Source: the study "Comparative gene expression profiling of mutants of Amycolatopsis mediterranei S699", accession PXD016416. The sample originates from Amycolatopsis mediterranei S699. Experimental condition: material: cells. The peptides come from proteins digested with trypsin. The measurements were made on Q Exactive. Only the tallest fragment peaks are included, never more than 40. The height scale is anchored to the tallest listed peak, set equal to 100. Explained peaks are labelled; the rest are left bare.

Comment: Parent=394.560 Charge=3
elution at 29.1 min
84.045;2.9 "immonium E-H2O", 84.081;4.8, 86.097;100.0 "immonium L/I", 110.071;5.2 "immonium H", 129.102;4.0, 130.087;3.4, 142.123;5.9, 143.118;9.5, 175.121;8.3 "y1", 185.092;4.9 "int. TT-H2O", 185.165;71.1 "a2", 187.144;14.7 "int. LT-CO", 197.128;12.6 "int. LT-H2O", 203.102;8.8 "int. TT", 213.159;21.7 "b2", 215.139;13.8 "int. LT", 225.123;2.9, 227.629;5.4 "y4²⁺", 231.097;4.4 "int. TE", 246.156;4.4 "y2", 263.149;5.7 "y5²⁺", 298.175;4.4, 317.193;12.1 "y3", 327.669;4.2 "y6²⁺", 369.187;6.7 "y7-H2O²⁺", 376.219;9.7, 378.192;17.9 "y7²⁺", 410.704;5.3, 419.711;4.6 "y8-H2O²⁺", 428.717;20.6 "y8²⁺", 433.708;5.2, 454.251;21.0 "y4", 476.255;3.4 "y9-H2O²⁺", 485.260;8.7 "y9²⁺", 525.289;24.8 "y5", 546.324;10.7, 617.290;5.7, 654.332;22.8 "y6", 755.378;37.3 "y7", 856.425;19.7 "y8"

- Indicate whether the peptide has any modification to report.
  No, there is none to report.

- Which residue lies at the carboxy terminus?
  R = arginine.

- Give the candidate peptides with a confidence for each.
  LVLTTEAHAAR (99%)

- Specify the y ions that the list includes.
  y1, y2, y3, y4, y5, y6, y7, y8 and y9.